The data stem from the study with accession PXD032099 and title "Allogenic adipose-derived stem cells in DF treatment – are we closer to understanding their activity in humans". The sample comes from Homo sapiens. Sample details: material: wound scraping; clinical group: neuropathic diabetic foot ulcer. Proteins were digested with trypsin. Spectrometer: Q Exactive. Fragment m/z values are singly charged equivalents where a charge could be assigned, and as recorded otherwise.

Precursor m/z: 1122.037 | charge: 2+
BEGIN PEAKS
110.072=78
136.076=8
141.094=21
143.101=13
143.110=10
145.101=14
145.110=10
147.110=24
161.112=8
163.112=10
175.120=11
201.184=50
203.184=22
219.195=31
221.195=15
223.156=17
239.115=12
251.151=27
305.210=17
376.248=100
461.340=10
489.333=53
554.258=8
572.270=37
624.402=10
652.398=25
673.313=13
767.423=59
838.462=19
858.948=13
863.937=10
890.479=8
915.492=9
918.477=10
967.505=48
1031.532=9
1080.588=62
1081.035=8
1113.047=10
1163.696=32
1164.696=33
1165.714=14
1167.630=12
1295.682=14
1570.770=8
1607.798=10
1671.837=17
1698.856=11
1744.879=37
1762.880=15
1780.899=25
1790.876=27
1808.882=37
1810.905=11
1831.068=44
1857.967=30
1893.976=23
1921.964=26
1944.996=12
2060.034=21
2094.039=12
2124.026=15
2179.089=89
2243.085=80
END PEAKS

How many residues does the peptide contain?
Residues: 17.

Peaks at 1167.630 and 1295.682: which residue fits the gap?
Spacing 128.052 -> glutamine (Q), residue mass 128.059.

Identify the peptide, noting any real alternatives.
[iTRAQ8plex]-ALYDAELSQM[Oxidation]QTHISDT [99%]

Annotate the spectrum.
110.07 Imm-H
136.08 Imm-Y
223.16 int HI-28
239.12 int TH
251.15 int HI
305.21 intact tag
376.25 b1
461.34 a2
489.33 b2
554.26 y5-18
572.27 y5
624.40 a3
652.40 b3
673.31 y6
767.42 b4
838.46 b5
967.51 b6
1080.59 b7
1113.05 precursor-18^2+
1167.63 b8
1295.68 b9
1570.77 b11
1671.84 b12
1744.88 b13-64
1790.88 b13-18
1808.88 b13
1857.97 b14-64
1893.98 a14
1921.96 b14
1945.00 b15-64
2060.03 b16-64
2124.03 b16
2243.09 precursor

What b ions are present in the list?
b1, b2, b3, b4, b5, b6, b7, b8, b9, b11, b12, b13, b14 and b16.

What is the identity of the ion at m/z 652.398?
The peak at m/z 652.398 is b3: the first 3 residues (ALY), charge 1+.